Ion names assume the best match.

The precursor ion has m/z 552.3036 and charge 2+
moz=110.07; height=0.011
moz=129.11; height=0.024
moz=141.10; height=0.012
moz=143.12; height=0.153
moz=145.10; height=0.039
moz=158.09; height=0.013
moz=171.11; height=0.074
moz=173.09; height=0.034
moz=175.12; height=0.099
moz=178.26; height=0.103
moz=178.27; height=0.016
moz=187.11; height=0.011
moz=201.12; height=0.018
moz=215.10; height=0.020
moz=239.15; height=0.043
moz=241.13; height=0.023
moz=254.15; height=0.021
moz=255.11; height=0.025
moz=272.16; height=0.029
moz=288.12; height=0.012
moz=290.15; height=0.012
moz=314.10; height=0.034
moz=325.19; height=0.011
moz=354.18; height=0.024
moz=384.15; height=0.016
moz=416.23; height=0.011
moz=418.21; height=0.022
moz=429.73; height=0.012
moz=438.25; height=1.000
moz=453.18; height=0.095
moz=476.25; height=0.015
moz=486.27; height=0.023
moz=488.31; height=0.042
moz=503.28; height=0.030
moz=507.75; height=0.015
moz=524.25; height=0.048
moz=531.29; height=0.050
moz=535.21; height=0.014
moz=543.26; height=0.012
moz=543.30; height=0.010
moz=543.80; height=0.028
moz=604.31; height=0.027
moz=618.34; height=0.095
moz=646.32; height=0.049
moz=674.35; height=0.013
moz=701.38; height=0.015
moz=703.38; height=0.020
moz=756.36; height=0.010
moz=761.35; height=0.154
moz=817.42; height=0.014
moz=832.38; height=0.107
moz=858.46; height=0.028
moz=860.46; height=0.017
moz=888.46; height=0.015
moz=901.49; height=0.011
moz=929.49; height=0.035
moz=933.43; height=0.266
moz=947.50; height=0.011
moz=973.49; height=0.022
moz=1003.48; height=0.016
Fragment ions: {"175.12": "y1", "618.34": "y5", "438.25": "y7++", "486.27": "b4", "858.46": "b7", "929.49": "b8", "158.09": "y1-NH3", "973.49": "y8-NH3", "201.12": "a2", "901.49": "a8", "543.30": "precursor-H2O++", "543.80": "precursor-NH3++"}
Plausible peptides: {"LDTRPQFAR": 0.90}
PTMs: none
Formula: C48H78N16O14
Monoisotopic mass: 1102.5883 Da
Precursor error: +3.9 ppm
Explained intensity: 43%
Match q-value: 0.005
Source protein: Outer membrane protein, OmpA family (RHE_CH02417, Q2K7J1)
Organism: Rhizobium etli
Neutral mass: 1102.593 Da
Residues the ladder does not order: L1-D2, T3-R4, P5-F7

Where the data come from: Origin (species): Rhizobium etli CFN 42. The sample: strain: CFN42; material: bacteroids from root nodules; setting: symbiosis with Phaseolus vulgaris; time: 18 days post-inoculation. Proteins were proteolysed with trypsin. Fragmentation by HCD; spectra measured on LTQ.